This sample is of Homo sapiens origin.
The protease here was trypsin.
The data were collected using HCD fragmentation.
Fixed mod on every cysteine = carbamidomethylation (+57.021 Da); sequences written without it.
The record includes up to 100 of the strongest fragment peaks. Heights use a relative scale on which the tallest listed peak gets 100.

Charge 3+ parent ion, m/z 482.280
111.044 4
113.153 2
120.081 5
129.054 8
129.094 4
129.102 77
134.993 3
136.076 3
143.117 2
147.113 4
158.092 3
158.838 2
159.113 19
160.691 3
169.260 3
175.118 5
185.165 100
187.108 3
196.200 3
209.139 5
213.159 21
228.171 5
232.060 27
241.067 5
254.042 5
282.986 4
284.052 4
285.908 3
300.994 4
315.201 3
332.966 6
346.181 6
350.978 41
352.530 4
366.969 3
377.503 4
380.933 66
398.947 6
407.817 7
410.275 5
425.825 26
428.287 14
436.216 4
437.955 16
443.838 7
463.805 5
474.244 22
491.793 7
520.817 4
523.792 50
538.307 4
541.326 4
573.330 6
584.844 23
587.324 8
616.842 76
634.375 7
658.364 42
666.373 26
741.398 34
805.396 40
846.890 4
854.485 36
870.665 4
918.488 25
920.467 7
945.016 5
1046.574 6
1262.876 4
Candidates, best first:
* IVSVKLM(+15.99)AIQNGR | 99%
Modifications: oxidation on M7
Elemental formula: C62H113N19O18S
Monoisotopic mass: 1443.8232 Da
Intensity explained: 59%
Backbone bonds with an ion: 11 of 12
Protein match: DEP domain-containing protein 7 (DEPDC7, Q96QD5)
Location: 429-441
Species: Homo sapiens
Neutral mass: 1443.818 Da
Residues whose order the peaks leave open: N11-G12
Assignments: {"y1-NH3": 158.092, "VS-CO internal": 159.113, "y1": 175.118, "a2": 185.165, "VS internal": 187.108, "b2": 213.159, "VK internal": 228.171, "SVK internal": 315.201, "y3": 346.181, "SVKL internal": 428.287, "y4": 474.244, "y9-CH4SO++": 491.793, "y9++": 523.792, "b10-H2O++": 541.326, "y10++": 573.330, "y11-CH4SO++": 584.844, "y5": 587.324, "y11++": 616.842, "y12-CH4SO++": 634.375, "y6": 658.364, "y12++": 666.373, "y7-CH4SO": 741.398, "y7": 805.396, "y8-CH4SO": 854.485, "y8": 918.488, "y9": 1046.574}